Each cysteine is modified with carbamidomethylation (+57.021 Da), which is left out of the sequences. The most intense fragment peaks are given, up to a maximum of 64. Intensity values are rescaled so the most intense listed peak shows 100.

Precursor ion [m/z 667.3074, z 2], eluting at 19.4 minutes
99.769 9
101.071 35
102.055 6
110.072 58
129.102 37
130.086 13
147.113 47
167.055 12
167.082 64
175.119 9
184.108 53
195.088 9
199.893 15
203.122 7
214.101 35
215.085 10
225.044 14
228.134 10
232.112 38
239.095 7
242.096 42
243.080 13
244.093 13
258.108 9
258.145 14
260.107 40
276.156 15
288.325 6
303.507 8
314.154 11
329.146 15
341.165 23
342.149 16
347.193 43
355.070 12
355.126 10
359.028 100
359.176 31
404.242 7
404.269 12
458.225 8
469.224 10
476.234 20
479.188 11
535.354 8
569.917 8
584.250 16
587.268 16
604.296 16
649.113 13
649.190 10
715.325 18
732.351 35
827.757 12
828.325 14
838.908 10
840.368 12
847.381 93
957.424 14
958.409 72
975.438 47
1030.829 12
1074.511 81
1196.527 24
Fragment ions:
y_1	147.113
y_2	276.156
y_3	347.193
y_4	476.234
y_5	604.296
y_6	732.351
y_7	847.381
y_8	975.438
y_9	1074.511
b_2	260.107
b_3	359.176
y_1-H2O	129.102
y_1-NH3	130.086
y_2-H2O	258.145
y_4-H2O	458.225
y_5-NH3	587.268
y_6-NH3	715.325
y_8-H2O	957.424
y_8-NH3	958.409
b_2-H2O	242.096
b_2-NH3	243.080
b_3-H2O	341.165
b_3-NH3	342.149
b_4-H2O	469.224
b_5-H2O	584.250
b_7-H2O	840.368
a_1	101.071
a_2	232.112
internal VQ	228.134
internal QD	244.093
internal QE	258.108
internal QEA	329.146
imm(E)	102.055
Call: QMVQDQQEAEK
Assignment confidence: almost certain
Competing matches: none found
Modified residues: none | Precursor error: +1.7 ppm | Explained intensity: 61% | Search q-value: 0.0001 | Precursor neutral mass: 1332.600 Da | Residues the ladder does not order: Q1-M2

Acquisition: Species sampled: Schistosoma mansoni. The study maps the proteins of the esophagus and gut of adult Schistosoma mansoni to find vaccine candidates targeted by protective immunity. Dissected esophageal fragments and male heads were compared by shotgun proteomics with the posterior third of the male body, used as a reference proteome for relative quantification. The sample: material: esophageal fragment; time: adult, 45 days after mouse infection. Enzyme: trypsin.